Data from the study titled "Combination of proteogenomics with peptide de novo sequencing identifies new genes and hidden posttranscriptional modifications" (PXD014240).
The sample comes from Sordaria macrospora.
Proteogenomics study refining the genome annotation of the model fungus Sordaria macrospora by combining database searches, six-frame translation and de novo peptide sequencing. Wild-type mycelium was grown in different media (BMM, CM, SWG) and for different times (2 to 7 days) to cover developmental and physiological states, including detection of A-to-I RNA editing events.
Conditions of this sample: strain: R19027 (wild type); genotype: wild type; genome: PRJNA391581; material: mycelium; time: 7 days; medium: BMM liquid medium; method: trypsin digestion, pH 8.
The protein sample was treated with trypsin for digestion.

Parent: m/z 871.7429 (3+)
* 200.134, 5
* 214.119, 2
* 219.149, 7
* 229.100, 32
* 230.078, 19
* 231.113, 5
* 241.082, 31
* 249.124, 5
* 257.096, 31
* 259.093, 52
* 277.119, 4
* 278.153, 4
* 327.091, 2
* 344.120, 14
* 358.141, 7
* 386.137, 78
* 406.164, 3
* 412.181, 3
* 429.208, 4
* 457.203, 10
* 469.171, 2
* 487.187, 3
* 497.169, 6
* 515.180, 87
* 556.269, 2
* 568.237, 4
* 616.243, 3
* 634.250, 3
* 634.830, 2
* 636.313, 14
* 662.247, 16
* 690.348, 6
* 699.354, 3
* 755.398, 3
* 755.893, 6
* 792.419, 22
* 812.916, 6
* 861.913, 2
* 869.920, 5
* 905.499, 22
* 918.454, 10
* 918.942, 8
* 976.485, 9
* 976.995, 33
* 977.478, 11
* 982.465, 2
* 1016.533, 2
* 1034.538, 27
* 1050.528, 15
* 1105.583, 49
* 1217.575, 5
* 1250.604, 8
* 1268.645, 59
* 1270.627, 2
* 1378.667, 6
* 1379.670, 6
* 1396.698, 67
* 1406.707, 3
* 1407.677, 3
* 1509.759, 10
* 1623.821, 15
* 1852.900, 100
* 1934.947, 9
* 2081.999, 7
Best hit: C[+39.9949]LEEFVNDNIQYAEIRPNFMK (favoured, 75%); alternatively something unlisted (outside chance, 25%)
Fragment annotation:
214.119 internal-VN
229.100 a2
230.078 internal-ND
241.082 internal-EE-H2O
249.124 internal-EF-CO
257.096 b2
259.093 internal-EE
277.119 internal-EF
278.153 y2
344.120 internal-NDN
358.141 a3
386.137 b3
406.164 internal-EEF
457.203 internal-NDNI
487.187 a4
497.169 b4-H2O
515.180 b4
634.250 a5
634.830 y10++
636.313 y5
662.247 b5
690.348 y11-NH3++
755.398 y12++
792.419 y6
869.920 y14++
905.499 y7
976.485 y16++
1016.533 y8-H2O
1034.538 y8
1105.583 y9
1268.645 y10
1379.670 y11-NH3
1396.698 y11
1623.821 y13
1852.900 y15
1934.947 y16-NH3
2081.999 y17-NH3